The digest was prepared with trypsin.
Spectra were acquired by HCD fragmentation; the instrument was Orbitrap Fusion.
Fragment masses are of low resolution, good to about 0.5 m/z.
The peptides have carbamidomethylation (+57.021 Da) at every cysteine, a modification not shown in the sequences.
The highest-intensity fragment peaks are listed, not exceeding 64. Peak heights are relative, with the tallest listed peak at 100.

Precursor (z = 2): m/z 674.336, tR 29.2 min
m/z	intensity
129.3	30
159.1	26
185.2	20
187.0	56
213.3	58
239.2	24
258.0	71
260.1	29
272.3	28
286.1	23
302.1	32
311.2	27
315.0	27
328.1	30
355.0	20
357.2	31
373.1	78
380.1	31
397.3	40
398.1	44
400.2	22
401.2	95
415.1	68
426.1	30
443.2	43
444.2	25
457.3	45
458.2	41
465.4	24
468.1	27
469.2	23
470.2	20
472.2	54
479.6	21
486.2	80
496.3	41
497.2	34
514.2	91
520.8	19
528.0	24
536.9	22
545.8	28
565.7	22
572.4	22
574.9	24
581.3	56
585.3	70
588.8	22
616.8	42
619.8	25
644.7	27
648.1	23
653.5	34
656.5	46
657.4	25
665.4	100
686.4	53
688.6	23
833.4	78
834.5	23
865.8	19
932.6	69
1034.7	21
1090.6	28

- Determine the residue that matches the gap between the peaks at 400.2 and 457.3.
  For a gap of 57.1, the match is glycine (G), with residue mass 57.0.

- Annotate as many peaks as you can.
  272.3 = y2; 400.2 = y3; 457.3 = y4; 572.4 = y5; 686.4 = y6; 833.4 = y7; 932.6 = y8; 1090.6 = y10; 545.8 = y10^2; 581.3 = y11^2; 616.8 = y12^2; 187.0 = b2; 258.0 = b3; 315.0 = b4; 398.1 = b5-H2O; 159.1 = a2; 665.4 = prec-H2O^2; 834.5 = y7+i

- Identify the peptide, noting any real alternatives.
  #1 DAAGTVFNDGKPR - near certain

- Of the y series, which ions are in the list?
  y2, y3, y4, y5, y6, y7, y8, y10, y11 and y12.